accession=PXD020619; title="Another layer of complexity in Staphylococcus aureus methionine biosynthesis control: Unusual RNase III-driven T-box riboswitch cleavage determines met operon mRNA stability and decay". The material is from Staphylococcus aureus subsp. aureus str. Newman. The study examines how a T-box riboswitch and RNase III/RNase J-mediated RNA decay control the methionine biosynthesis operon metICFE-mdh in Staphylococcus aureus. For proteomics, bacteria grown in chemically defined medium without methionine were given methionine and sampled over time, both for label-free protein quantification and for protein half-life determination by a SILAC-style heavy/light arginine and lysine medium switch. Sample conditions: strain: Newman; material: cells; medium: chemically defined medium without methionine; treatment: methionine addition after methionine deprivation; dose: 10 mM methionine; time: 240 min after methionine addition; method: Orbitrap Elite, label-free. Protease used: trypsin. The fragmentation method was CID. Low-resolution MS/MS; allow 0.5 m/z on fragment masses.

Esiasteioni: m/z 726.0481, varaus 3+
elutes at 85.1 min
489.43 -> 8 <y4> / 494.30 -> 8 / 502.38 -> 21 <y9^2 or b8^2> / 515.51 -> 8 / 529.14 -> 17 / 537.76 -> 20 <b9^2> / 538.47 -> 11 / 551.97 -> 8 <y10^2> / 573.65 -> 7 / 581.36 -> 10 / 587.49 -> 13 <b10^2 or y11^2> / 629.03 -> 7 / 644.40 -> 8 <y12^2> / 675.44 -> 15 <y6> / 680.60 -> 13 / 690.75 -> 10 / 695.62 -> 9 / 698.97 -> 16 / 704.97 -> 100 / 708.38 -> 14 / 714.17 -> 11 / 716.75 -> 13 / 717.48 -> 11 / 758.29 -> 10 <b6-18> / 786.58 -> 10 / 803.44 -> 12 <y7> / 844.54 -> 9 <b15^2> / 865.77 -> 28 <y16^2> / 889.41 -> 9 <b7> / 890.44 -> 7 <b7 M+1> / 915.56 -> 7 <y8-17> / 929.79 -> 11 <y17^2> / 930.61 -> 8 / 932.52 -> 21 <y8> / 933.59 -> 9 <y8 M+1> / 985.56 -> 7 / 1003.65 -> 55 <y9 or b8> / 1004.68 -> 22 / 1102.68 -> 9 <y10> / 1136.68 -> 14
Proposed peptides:
1. (cam)-M(ox)NKTDLINAVAEQADLTKK	65%
2. M(ox)NK(cam)TDLINAVAEQADLTKK	5%
The fragments leave the site open.
Precursor neutral mass: 2175.122 Da